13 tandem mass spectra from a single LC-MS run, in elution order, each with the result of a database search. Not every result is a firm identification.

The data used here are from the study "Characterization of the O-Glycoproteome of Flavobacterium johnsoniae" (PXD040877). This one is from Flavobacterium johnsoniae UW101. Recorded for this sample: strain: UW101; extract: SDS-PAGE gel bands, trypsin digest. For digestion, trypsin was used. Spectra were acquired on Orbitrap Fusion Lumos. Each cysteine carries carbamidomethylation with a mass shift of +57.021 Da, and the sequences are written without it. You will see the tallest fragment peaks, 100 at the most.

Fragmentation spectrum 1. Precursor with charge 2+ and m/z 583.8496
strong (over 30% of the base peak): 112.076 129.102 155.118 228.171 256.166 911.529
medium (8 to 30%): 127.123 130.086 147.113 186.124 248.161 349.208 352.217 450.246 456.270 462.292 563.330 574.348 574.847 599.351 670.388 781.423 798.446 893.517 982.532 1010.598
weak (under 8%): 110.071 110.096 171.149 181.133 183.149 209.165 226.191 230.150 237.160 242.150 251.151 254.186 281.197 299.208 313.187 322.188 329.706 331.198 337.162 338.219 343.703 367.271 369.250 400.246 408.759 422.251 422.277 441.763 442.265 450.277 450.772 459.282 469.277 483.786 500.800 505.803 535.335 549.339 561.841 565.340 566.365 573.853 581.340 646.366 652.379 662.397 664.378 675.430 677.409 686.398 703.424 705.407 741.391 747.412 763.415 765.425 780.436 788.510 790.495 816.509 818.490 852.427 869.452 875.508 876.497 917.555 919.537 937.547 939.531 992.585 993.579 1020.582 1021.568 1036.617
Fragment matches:
147.113  y1
248.161  y2
349.208  y3
462.292  y4
599.351  y5
670.388  y6
798.446  y7
911.529  y8
456.270  y8++
1010.598  y9
505.803  y9++
256.166  b2
369.250  b3
705.407  b6
818.490  b7
919.537  b8
1020.582  b9
130.086  y1-NH3
230.150  y2-H2O
331.198  y3-H2O
581.340  y5-H2O
652.379  y6-H2O
780.436  y7-H2O
781.423  y7-NH3
893.517  y8-H2O
992.585  y9-H2O
993.579  y9-NH3
129.102  a1
228.171  a2
677.409  a6
790.495  a7
574.847  p-H2O++
242.150  LQ internal
251.151  HL internal
313.187  LQA internal
322.188  AHL internal
337.162  QAH internal
450.246  LQAH internal
110.071  Imm-H
Match: [Formyl]-KVLQAHLTTK
Confidence in the match: low
Competing matches: K[Formyl]VLQAHLTTK (very low)
Neutral mass: 1165.685 Da

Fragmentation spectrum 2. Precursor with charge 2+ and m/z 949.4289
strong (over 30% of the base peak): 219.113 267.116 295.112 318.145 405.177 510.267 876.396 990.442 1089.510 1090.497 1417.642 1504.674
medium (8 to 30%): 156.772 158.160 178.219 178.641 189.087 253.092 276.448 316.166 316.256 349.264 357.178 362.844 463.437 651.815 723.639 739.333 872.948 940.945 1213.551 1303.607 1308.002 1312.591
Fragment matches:
510.267  y4
739.333  y6
876.396  y7
990.442  y8
1089.510  y9
651.815  y11++
1417.642  y12
1504.674  y13
295.112  b2
267.116  a2
189.087  TS internal
Match: YMVSN[Deamidated]NVVNHNDFTSR
Confidence in the match: low
Competing matches: YMVSNN[Deamidated]VVNHNDFTSR (very low)
Neutral mass: 1896.843 Da

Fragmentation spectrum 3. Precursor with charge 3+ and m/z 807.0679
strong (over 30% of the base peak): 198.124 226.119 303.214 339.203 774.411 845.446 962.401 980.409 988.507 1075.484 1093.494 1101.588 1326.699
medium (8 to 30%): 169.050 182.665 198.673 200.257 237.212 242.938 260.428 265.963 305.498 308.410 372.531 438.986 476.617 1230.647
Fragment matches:
303.214  y2
774.411  y6
845.446  y7
988.507  y8
1101.588  y9
1326.699  y11
980.409  b8
1093.494  b9
962.401  b8-H2O
1075.484  b9-H2O
198.124  PQ-CO internal
226.119  PQ internal
339.203  IPQ internal
Match: ESYFHNTTIPQIE[Methyl]AVQEDRK
Confidence in the match: low
Neutral mass: 2418.182 Da

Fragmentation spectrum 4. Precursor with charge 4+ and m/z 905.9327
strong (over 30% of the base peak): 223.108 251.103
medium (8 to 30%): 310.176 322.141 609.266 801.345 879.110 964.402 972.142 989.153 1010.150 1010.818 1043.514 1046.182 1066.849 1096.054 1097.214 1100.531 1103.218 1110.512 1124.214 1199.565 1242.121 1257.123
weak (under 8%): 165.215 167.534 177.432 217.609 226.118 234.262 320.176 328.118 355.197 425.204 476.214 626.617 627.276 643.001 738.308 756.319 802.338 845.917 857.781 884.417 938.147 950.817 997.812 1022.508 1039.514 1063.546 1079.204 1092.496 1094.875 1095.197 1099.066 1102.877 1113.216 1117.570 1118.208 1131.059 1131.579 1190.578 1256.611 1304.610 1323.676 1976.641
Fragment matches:
310.176  y2
425.204  y3
627.276  y4
756.319  y5
884.417  y6
1110.512  y8
1190.578  y20++
879.110  y22+++
1010.150  y25+++
1066.849  y27+++
1100.531  y28+++
1124.214  y29+++
251.103  b2
322.141  b3
1199.565  b22++
609.266  y4-H2O
738.308  y5-H2O
1092.496  y8-H2O
476.214  b5-H2O
223.108  a2
355.197  PEK internal
801.345  PEKEW[Oxidation]D internal
Match: SYATAVDYDVRPTDRPGM[Oxidation]SVISIPEKEW[Oxidation]DYK
Confidence in the match: very low
Competing matches: SYATAVDYDVRPTDRP[Oxidation]GMSVISIPEKEW[Oxidation]DYK (very low)
Neutral mass: 3619.702 Da

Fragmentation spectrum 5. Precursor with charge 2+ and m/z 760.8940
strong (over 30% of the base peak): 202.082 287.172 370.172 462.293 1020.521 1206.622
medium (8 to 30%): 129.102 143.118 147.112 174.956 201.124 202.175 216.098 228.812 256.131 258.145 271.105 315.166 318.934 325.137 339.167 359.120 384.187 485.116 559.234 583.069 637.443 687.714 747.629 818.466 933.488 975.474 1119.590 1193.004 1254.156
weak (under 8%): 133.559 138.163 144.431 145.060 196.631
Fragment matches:
147.112  y1
462.293  y4
818.466  y7
933.488  y8
1020.521  y9
1119.590  y10
1206.622  y11
145.060  b2
202.082  b3
315.166  b4
129.102  y1-H2O
384.187  b5-H2O
287.172  a4
201.124  IS internal
258.145  GIS internal
359.120  N[Deamidated]EN internal
Match: SGGISVSN[Deamidated]ENITLTK
Confidence in the match: high
Modified residues: deamidation on N8; Precursor mass error: +0.3 ppm; Neutral mass: 1519.773 Da

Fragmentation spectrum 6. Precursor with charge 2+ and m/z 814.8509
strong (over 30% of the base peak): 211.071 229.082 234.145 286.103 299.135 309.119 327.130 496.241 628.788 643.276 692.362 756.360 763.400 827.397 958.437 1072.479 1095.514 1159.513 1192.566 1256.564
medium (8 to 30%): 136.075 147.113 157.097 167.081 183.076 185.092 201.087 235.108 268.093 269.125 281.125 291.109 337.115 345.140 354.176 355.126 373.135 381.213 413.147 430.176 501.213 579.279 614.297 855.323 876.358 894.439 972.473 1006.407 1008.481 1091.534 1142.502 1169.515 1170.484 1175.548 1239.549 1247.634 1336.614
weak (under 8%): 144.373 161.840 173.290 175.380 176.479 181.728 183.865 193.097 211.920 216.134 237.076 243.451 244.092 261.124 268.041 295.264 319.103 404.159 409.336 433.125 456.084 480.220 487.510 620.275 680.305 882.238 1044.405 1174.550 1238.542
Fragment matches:
147.113  y1
234.145  y2
381.213  y3
496.241  y4
643.276  y5
756.360  y6
827.397  y7
958.437  y8
1072.479  y9
1159.513  y10
1256.564  y11
628.788  y11++
229.082  b2
286.103  b3
373.135  b4
216.134  y2-H2O
579.279  y5-CH4SO
692.362  y6-CH4SO
763.400  y7-CH4SO
894.439  y8-CH4SO
1008.481  y9-CH4SO
1095.514  y10-CH4SO
1192.566  y11-CH4SO
1239.549  y11-NH3
620.275  y11-NH3++
1336.614  y13-CH4SO
211.071  b2-H2O
268.093  b3-H2O
355.126  b4-H2O
855.323  b9-H2O
201.087  a2
345.140  a4
157.097  SP-CO internal
167.081  SP-H2O internal
185.092  SP internal
235.108  FS internal
281.125  PSN-H2O internal
299.135  PSN internal
404.159  SNMA internal
430.176  PSNM internal
501.213  PSNMA internal
614.297  PSNMAL internal
Match: [Acetyl]-ADGSPSNMALM[Oxidation]DFSK
Confidence in the match: moderate
Neutral mass: 1627.687 Da

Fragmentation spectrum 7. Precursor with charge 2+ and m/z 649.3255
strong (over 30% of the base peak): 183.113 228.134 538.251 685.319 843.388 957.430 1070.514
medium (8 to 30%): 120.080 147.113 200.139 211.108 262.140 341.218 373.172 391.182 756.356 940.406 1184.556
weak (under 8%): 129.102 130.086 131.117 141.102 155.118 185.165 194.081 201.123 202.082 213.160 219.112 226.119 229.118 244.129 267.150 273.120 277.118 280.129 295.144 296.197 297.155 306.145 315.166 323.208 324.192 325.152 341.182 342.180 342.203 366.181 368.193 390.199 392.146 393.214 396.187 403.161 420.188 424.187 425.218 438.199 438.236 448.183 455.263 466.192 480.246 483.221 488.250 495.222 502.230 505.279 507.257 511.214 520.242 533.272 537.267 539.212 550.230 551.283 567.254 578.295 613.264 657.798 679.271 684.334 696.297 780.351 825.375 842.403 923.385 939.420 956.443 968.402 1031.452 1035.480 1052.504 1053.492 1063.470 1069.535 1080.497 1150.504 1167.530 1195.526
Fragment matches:
147.113  y1
262.140  y2
391.182  y3
538.251  y4
685.319  y5
756.356  y6
843.388  y7
957.430  y8
1070.514  y9
1184.556  y10
228.134  b2
341.218  b3
455.263  b4
129.102  y1-H2O
130.086  y1-NH3
244.129  y2-H2O
373.172  y3-H2O
520.242  y4-H2O
825.375  y7-H2O
939.420  y8-H2O
940.406  y8-NH3
1052.504  y9-H2O
1053.492  y9-NH3
1167.530  y10-NH3
211.108  b2-NH3
323.208  b3-H2O
324.192  b3-NH3
438.236  b4-NH3
200.139  a2
202.082  NS internal
219.112  AF internal
267.150  FF-CO internal
273.120  NSA internal
277.118  FQ[Deamidated] internal
295.144  FF internal
297.155  LNS-H2O internal
306.145  SAF internal
315.166  LNS internal
342.180  NLN internal
366.181  AFF internal
392.146  FQ[Deamidated]D internal
420.188  NSAF internal
424.187  FFQ[Deamidated] internal
495.222  AFFQ[Deamidated] internal
539.212  FFQ[Deamidated]D internal
120.080  Imm-F
Match: LNLNSAFFQ[Deamidated]DK
Confidence in the match: very high
Modified residues: deamidation on Q9; Precursor mass error: +1.1 ppm; Neutral mass: 1296.636 Da

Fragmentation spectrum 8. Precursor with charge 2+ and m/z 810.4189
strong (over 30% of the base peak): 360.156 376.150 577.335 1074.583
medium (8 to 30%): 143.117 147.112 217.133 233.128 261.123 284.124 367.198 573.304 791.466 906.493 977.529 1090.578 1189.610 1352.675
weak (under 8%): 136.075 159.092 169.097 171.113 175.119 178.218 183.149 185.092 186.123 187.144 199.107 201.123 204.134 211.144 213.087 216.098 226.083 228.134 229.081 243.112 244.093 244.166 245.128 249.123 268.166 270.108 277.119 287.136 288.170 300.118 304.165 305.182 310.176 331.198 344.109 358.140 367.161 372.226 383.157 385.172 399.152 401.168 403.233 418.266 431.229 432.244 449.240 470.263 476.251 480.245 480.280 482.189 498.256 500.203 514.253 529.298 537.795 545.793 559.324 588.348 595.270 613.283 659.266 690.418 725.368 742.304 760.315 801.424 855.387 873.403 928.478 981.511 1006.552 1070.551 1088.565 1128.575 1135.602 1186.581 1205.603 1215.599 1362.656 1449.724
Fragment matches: none made
Match: no peptide assigned
Neutral mass: 1618.823 Da

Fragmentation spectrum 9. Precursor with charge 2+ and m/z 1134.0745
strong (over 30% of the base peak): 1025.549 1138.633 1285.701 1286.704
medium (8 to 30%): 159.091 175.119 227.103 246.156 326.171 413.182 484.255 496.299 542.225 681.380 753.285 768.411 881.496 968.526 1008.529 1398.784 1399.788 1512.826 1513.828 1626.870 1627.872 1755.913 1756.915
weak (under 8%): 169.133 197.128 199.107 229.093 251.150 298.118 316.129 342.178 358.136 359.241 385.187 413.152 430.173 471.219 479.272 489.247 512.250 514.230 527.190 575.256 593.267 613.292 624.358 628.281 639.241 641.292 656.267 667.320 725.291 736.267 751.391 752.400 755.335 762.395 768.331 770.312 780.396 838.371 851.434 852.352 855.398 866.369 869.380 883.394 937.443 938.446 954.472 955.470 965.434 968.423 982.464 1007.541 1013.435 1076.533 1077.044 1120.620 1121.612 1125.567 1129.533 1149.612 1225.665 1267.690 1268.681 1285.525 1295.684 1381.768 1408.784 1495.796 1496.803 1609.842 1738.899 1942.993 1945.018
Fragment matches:
175.119  y1
246.156  y2
359.241  y3
496.299  y4
624.358  y5
681.380  y6
768.411  y7
881.496  y8
968.526  y9
1025.549  y10
1138.633  y11
1285.701  y12
1398.784  y13
1512.826  y14
1626.870  y15
1755.913  y16
197.128  b2
326.171  b3
512.250  b4
641.292  b5
755.335  b6
869.380  b7
982.464  b8
1129.533  b9
479.272  y4-NH3
751.391  y7-NH3
1007.541  y10-H2O
1008.529  y10-NH3
1120.620  y11-H2O
1121.612  y11-NH3
1267.690  y12-H2O
1268.681  y12-NH3
1381.768  y13-NH3
1495.796  y14-NH3
1609.842  y15-NH3
1738.899  y16-NH3
852.352  b7-NH3
965.434  b8-NH3
169.133  a2
484.255  a4
954.472  a8
1125.567  p-NH3++
199.107  PE-CO internal
227.103  PE internal
229.093  NN internal
251.150  HI internal
298.118  EW-H2O internal
316.129  EW internal
342.178  NNL internal
358.136  ENN internal
413.182  PEW internal
430.173  WEN internal
471.219  ENNL internal
489.247  NNLF internal
542.225  PEWE internal
656.267  PEWEN internal
770.312  PEWENN internal
159.091  Imm-W
955.470  a8 M+1
1286.704  y12 M+1
1399.788  y13 M+1
1496.803  y14-NH3 M+1
1513.828  y14 M+1
1627.872  y15 M+1
1756.915  y16 M+1
Match: VPEWENNLFIGSLSGQHIAR
Confidence in the match: high
Modified residues: none; Precursor mass error: -6.6 ppm; Neutral mass: 2266.134 Da

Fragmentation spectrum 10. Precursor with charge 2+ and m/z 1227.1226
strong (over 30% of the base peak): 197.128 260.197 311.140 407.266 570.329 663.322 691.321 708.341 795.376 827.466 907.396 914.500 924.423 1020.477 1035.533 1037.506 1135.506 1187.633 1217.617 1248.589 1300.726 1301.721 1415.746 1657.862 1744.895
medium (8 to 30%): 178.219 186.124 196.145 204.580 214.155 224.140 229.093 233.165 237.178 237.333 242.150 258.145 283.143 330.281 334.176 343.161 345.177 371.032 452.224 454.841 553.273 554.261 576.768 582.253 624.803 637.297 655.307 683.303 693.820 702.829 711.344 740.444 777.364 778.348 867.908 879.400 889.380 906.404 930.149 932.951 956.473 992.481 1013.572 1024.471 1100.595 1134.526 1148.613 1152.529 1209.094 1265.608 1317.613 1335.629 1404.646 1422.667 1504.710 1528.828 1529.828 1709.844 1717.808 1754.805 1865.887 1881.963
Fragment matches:
260.197  y2
407.266  y3
570.329  y4
740.444  y6
827.466  y7
914.500  y8
1013.572  y9
1100.595  y10
1187.633  y11
1300.726  y12
1415.746  y13
1528.828  y14
1657.862  y15
1744.895  y16
1881.963  y17
242.150  b2
708.341  b6
795.376  b7
924.423  b8
1037.506  b9
1152.529  b10
1265.608  b11
224.140  b2-H2O
452.224  b4-H2O
553.273  b5-H2O
554.261  b5-NH3
691.321  b6-NH3
777.364  b7-H2O
778.348  b7-NH3
906.404  b8-H2O
907.396  b8-NH3
1020.477  b9-NH3
1134.526  b10-H2O
1135.506  b10-NH3
1248.589  b11-NH3
624.803  b11-NH3++
1335.629  b12-NH3
1422.667  b13-NH3
711.344  b13-H2O++
1865.887  b18-NH3
932.951  b18-H2O++
214.155  a2
1217.617  p-H2O++
229.093  NN internal
258.145  SGL internal
283.143  YF-CO internal
311.140  YF internal
334.176  GLY internal
345.177  SSGL internal
1301.721  y12 M+1
1529.828  y14 M+1
Match: QINNTHSEIDLSSVSSGLYFLK with an M+1 precursor
Confidence in the match: very high
Modified residues: none; Neutral mass: 2452.231 Da (M+1 peak)

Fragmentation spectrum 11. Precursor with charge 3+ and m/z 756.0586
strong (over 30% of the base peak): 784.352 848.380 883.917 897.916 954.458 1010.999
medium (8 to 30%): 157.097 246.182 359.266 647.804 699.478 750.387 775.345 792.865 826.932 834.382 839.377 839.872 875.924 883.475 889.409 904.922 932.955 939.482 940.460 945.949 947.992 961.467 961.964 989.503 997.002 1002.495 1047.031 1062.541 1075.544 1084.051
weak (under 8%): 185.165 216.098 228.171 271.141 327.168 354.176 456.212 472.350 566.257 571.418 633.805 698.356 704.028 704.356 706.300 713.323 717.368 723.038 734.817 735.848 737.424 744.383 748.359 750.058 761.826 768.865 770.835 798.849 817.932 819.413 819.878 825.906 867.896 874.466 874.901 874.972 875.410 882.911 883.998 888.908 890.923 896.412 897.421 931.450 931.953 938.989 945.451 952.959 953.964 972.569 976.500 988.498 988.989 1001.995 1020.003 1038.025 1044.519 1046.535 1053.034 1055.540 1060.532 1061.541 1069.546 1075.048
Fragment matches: none made
Match: unknown
Neutral mass: 2265.154 Da

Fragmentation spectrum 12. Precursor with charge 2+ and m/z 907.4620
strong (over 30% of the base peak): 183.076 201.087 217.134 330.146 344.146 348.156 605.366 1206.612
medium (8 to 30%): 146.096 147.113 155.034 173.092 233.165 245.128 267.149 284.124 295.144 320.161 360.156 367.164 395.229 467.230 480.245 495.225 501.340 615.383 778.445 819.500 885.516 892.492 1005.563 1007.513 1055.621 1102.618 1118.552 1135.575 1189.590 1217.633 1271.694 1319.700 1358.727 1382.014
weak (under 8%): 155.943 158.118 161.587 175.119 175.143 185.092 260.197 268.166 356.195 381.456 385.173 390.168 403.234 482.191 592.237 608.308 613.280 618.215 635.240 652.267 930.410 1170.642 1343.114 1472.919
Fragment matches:
147.113  y1
260.197  y2
501.340  y4
615.383  y5
778.445  y6
892.492  y7
1007.513  y8
1135.575  y9
1206.612  y10
1319.700  y11
201.087  b2
348.156  b3
495.225  b4
608.308  b5
1118.552  y9-NH3
1189.590  y10-NH3
183.076  b2-H2O
330.146  b3-H2O
173.092  a2
320.161  a3
467.230  a4
267.149  FF-CO internal
295.144  FF internal
356.195  NQL internal
Match: [Delta:H(2)C(2)]-SSFFIAQDNYNQLLK
Confidence in the match: high
Modified residues: an acetaldehyde adduct on the N-terminus; Precursor mass error: +2.6 ppm; Neutral mass: 1812.909 Da

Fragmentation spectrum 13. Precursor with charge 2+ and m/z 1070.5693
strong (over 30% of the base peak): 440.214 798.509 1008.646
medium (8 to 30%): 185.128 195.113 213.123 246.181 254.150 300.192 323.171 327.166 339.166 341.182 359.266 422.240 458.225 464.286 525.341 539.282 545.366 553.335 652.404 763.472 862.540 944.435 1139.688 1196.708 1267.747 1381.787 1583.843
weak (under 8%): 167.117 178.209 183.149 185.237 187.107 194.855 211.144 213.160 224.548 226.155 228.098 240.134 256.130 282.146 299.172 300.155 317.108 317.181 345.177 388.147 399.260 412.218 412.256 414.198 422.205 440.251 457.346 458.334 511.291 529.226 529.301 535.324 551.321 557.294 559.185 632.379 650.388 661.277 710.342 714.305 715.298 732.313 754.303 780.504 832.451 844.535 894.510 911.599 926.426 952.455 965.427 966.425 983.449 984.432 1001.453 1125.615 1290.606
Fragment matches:
246.181  y2
359.266  y3
458.334  y4
545.366  y5
798.509  y8
911.599  y9
1008.646  y10
1139.688  y11
1196.708  y12
1267.747  y13
1381.787  y14
1583.843  y16
213.123  b2
300.155  b3
458.225  b5
557.294  b6
944.435  b10
1001.453  b11
780.504  y8-H2O
195.113  b2-H2O
282.146  b3-H2O
339.166  b4-H2O
440.214  b5-H2O
539.282  b6-H2O
926.426  b10-H2O
983.449  b11-H2O
984.432  b11-NH3
185.128  a2
529.301  a6
183.149  PL-CO internal
187.107  VS internal
211.144  PL internal
213.160  VL internal
254.150  PGV internal
300.192  SVL internal
317.108  SDN internal
341.182  PGVS internal
345.177  VSGT internal
388.147  SDNA internal
399.260  VSVL internal
440.251  PGVSV internal
464.286  PLPGV internal
551.321  PLPGVS internal
553.335  PGVSVL internal
Match: [Acetyl]-AVSGTVSDNAGMPLPGVSVLVK
Confidence in the match: high
Modified residues: acetylation on the N-terminus; Precursor mass error: -0.2 ppm; Neutral mass: 2139.124 Da